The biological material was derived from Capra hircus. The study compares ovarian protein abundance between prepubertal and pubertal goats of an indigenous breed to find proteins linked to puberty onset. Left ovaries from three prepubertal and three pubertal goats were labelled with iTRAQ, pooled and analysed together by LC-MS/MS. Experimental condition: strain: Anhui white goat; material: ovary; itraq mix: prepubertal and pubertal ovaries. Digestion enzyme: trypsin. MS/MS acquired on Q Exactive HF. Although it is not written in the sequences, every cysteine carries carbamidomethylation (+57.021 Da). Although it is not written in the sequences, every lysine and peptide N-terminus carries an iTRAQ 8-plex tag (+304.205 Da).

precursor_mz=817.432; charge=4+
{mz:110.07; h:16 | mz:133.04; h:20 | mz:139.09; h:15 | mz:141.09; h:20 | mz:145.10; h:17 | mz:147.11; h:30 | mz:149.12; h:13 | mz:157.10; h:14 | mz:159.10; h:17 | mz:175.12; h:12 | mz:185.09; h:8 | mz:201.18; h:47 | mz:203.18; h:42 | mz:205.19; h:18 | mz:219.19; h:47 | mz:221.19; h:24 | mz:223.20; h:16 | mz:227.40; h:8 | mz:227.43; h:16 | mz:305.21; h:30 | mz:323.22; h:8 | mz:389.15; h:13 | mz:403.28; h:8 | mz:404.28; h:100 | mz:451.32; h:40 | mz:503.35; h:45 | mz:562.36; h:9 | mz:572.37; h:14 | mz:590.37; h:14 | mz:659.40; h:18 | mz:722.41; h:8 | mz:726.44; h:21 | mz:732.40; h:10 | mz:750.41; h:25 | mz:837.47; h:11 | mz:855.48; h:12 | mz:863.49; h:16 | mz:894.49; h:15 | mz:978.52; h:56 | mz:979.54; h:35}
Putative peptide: VVSCIDPSM[Oxidation]GLNEEQKEFQK - about even, 60% / VVSCIDP[Oxidation]SMGLNEEQKEFQK - less likely, 35%
The peaks do not settle the modification site.
Source protein: Isobutyryl-CoA dehydrogenase, mitochondrial (ACAD8, A0A452E8J9); Taxon: Capra hircus
Annotated peaks, assuming the first: 133.04 immonium C(cam) | 157.10 internal PS-CO | 185.09 internal PS | 305.21 intact tag | 404.28 b1 | 451.32 y1 | 503.35 b2 | 562.36 y2-NH3 | 572.37 b3-H2O | 590.37 b3 | 722.41 a4 | 726.44 y3 | 732.40 b4-H2O | 750.41 b4 | 837.47 y8++ | 855.48 y4 | 863.49 b5 | 894.49 y9++ | 978.52 b6 | 979.54 y11++